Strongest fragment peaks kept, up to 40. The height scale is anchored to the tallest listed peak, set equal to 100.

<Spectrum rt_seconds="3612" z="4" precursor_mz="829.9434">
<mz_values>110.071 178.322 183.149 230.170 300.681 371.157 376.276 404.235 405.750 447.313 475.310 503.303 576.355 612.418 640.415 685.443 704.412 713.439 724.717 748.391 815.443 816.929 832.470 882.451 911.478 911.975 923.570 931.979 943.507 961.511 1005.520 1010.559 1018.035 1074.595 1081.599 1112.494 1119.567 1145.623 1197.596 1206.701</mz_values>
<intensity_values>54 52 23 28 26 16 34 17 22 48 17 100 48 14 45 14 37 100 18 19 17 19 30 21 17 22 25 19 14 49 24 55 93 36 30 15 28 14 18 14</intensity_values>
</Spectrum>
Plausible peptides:
1. [TMT6plex]-SSVPIPIPADTRDNEVNHALEQQEAK[TMT6plex] (99%)
Mods: a TMT 6/10/11-plex tag on the N-terminus and a TMT 6/10/11-plex tag on K26 | Calculated mass: 3315.7465 Da | Matched intensity: 70% | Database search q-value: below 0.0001 | Organism: Homo sapiens | Residues whose order the peaks leave open: S1-S2, P4-I5, P6-I7, P8-D10, R12-E15, V16-N17
Fragment matches: 110.07 -> imm H, 230.17 -> cleaved tag, 376.28 -> y1, 404.24 -> b2, 447.31 -> y2, 475.31 -> a3, 503.30 -> b3, 576.36 -> y3, 685.44 -> a5, 704.41 -> y4, 713.44 -> b5, 724.72 -> b18(3+), 748.39 -> b19(3+), 815.44 -> y5-17, 832.47 -> y5, 911.48 -> b15(2+), 911.98 -> b15(2+) isotope, 923.57 -> b7, 943.51 -> y6-18, 961.51 -> y6, 1005.52 -> y15(2+), 1018.04 -> b17(2+), 1074.60 -> y7, 1145.62 -> y8, 1197.60 -> y19(2+), 1206.70 -> b10

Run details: The sample is from Homo sapiens. Conditions of this sample: material: cultured cells. Proteins were cut into peptides with trypsin. Acquisition: HCD on Orbitrap Fusion Lumos.